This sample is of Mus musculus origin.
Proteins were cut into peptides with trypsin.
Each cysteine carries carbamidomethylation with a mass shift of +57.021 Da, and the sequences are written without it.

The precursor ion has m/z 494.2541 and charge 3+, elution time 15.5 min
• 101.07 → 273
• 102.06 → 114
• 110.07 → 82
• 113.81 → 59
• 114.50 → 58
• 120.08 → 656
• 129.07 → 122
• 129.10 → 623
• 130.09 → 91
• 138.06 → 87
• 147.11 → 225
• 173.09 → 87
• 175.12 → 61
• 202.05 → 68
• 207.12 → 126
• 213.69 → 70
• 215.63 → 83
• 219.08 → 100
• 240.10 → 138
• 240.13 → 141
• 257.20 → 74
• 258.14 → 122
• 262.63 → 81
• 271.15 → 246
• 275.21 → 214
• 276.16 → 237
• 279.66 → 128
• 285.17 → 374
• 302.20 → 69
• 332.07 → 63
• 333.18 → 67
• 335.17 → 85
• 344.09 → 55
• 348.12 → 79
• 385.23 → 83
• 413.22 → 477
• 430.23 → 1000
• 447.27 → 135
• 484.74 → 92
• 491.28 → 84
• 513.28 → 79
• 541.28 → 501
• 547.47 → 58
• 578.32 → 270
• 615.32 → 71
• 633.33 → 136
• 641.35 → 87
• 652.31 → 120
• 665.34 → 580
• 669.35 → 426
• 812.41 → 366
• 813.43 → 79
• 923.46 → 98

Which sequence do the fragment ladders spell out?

The precursor at m/z 494.2541 with charge 3+ has a neutral mass of 1479.740 Da.

y series, C-terminal residue first, counted from water plus a proton (19.018):
y1 147.11: +128.09 = K
y2 275.21: +128.10 = K
y4 491.28: +216.07 = a gap that may be D + T, or E + S (this step gives no order)
y5 578.32: +87.04 = S
y6 665.34: +87.02 = S
y7 812.41: +147.07 = F
From the final y ion to the full peptide (MH+): 668.34 = a gap, not read here

Series: b; read from: N-terminus; start: a proton (1.007):
b2 285.17: +284.16 = a gap that may be Q + R (this step gives no order)
b3 413.22: +128.05 = Q
b4 541.28: +128.06 = Q
b5 669.35: +128.07 = Q

Together the steps give [284.16]QQQFSS[216.07]KK, with each open stretch written as its mass.

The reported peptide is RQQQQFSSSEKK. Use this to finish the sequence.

284.16 = RQ (calculated 284.160)
216.07 = SE (calculated 216.075)
Whole peptide: calculated 1479.743 Da, measured 1479.740.

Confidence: confident, 99%
Peak assignments:
- y1+, 147.11
- y2+, 275.21
- y4+, 491.28
- y5+, 578.32
- y6+, 665.34
- y6++, 333.18
- y7+, 812.41
- b2+, 285.17
- b3+, 413.22
- b3++, 207.12
- b4+, 541.28
- b4++, 271.15
- b5+, 669.35
- b5++, 335.17
- y1-H2O+, 129.10
- y1-NH3+, 130.09
- b4-NH3++, 262.63
- b5-NH3+, 652.31
- a3+, 385.23
- a4+, 513.28
- a5+, 641.35
- int(EK-H2O), 240.13
- int(EK), 258.14
- immonium Q, 101.07
- immonium E, 102.06
- immonium F, 120.08